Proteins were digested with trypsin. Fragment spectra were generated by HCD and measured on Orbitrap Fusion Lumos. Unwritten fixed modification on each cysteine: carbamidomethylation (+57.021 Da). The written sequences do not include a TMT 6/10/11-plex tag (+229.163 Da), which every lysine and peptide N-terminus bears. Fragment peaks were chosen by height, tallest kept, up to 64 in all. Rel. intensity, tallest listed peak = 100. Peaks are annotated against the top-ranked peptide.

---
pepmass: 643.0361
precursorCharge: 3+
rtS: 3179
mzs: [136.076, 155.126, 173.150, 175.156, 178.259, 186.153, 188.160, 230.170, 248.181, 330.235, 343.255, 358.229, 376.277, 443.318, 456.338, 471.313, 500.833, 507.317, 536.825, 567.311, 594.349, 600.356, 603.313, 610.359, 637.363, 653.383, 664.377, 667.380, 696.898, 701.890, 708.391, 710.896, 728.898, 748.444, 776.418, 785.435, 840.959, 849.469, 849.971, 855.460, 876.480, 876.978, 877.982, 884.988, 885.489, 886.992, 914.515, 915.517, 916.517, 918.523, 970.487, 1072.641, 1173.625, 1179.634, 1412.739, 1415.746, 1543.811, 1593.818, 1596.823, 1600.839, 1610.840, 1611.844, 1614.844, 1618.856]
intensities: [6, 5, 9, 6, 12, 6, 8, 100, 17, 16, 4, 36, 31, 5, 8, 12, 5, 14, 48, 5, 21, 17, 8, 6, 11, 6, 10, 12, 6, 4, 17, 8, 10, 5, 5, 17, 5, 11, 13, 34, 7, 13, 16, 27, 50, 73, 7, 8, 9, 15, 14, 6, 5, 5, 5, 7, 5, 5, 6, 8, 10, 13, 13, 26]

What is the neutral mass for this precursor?
Result 1926.086 Da; calc: (m/z − 1.00728) × 3.

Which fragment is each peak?
mz,ion
376.277,y1
507.317,y2
594.349,y3
708.391,y4
855.460,y5
970.487,y6
664.377,y7(2+)
728.898,y8(2+)
785.435,y9(2+)
358.229,b1
471.313,b2
600.356,b3
1072.641,b5
536.825,b5(2+)
610.359,b6(2+)
667.380,b7(2+)
710.896,b8(2+)
776.418,b9(2+)
701.890,b8-H2O(2+)
330.235,a1
443.318,a2
637.363,prec-NH3(3+)
230.170,cleaved tag

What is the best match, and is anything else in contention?
QLEKDFNSMK
Chance of being right: 99%
Also possible: nothing close

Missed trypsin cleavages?
Cleavage was missed after K4, for a total of 1.